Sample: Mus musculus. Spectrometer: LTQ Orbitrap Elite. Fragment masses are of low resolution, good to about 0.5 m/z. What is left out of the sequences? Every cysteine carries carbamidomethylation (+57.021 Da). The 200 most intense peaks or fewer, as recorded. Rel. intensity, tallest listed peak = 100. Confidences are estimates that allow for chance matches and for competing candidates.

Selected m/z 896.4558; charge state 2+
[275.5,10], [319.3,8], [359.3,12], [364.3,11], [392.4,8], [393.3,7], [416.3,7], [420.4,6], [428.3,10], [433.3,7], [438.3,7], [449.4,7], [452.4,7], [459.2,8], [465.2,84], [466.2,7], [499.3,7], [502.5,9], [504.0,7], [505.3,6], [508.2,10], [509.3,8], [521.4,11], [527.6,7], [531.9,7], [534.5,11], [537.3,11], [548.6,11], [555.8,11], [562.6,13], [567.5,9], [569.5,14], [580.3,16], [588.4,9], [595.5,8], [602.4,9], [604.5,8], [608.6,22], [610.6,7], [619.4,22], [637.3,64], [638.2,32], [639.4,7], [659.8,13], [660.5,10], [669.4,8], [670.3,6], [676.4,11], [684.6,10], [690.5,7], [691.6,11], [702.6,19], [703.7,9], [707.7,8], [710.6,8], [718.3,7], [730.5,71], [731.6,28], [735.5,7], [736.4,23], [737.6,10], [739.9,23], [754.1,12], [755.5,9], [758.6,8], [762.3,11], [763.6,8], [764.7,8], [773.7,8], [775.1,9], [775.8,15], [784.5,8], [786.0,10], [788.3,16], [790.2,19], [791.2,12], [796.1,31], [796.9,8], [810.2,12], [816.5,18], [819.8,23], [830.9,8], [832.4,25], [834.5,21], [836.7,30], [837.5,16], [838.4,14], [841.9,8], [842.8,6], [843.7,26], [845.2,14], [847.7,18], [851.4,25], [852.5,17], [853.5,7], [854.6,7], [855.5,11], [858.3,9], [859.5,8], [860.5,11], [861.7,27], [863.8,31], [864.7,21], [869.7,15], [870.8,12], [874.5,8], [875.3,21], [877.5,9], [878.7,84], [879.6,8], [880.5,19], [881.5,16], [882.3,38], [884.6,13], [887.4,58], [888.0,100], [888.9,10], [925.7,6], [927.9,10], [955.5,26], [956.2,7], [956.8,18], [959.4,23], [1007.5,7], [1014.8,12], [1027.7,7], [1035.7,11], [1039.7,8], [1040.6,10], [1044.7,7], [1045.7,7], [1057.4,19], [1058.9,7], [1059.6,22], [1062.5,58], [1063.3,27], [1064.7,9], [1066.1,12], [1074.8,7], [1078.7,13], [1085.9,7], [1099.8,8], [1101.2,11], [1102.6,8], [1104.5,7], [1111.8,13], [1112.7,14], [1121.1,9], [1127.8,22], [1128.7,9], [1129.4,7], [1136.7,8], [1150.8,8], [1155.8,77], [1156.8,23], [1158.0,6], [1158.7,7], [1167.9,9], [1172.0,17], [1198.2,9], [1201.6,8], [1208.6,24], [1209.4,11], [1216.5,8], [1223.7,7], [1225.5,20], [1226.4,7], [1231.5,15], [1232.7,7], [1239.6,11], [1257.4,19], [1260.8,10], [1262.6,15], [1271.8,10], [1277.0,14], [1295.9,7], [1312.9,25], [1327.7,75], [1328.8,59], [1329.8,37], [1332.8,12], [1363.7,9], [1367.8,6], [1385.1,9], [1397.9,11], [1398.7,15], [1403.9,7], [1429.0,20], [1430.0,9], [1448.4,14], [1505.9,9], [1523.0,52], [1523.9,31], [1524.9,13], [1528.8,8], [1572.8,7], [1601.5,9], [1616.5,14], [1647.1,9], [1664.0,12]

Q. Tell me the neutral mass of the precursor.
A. From (m/z − 1.00728) × 2 we get 1790.897 Da.

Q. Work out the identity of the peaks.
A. y3 364.3, a4 452.4, y4 465.2, y4 M+1 466.2, y10^2 531.9, b5 567.5, y5 580.3, y6 637.3, y6 M+1 638.2, y7-H2O 718.3, b6 730.5, b6 M+1 731.6, y7 736.4, y7 M+1 737.6, parent-H2O^2 887.4, b8 955.5, y10 1062.5, y10 M+1 1063.3, b10 1155.8, b10 M+1 1156.8, y11-NH3 1208.6, y11-NH3 M+1 1209.4, y11 1225.5, y11 M+1 1226.4, b12 1327.7, b12 M+1 1328.8, y14 1523.0, y14 M+1 1523.9

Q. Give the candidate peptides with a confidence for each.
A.
- LRPLSYPQTVGDTCGK - near certain, 99%

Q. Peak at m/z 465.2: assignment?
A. That peak, m/z 465.2, is y4: the last 4 residues (TCGK), charge 1+.

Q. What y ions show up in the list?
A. y3, y4, y5, y6, y7, y10, y11 and y14.

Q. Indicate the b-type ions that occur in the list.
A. b5, b6, b8, b10 and b12.